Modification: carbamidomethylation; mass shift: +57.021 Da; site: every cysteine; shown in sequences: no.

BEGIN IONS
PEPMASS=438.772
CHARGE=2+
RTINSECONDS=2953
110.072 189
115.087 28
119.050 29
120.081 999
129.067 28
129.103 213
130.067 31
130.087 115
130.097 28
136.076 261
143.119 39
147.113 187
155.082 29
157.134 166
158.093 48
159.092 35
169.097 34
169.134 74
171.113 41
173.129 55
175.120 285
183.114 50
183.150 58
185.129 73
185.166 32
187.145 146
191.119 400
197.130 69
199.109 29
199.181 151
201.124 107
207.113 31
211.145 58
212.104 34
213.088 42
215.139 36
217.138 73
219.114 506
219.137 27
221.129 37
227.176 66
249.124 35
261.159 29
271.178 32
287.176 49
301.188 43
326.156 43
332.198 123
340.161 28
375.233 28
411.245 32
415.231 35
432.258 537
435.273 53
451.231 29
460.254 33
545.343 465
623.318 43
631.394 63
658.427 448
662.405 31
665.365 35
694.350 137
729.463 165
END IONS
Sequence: FALLGSLR (99%)
Modified residues: none; Calculated mass: 875.5229 Da; Share of listed intensity explained: 65%; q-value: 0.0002; Measured neutral mass: 875.529 Da
Peak identities: immonium F 120.08 | int(LG-CO) 143.12 | int(AL-CO) 157.13 | y1-NH3 158.09 | int(LG) 171.11 | int(SL-CO) 173.13 | y1 175.12 | int(SL-H2O) 183.11 | int(AL) 185.13 | a2 191.12 | int(LL-CO) 199.18 | int(SL) 201.12 | b2 219.11 | int(LL) 227.18 | y2-NH3 271.18 | b3 332.20 | y3 375.23 | y4-NH3 415.23 | y4 432.26 | y5 545.34 | y6 658.43 | y7 729.46

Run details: The digestion used trypsin. How were the spectra acquired? On Q Exactive HF-X, using HCD.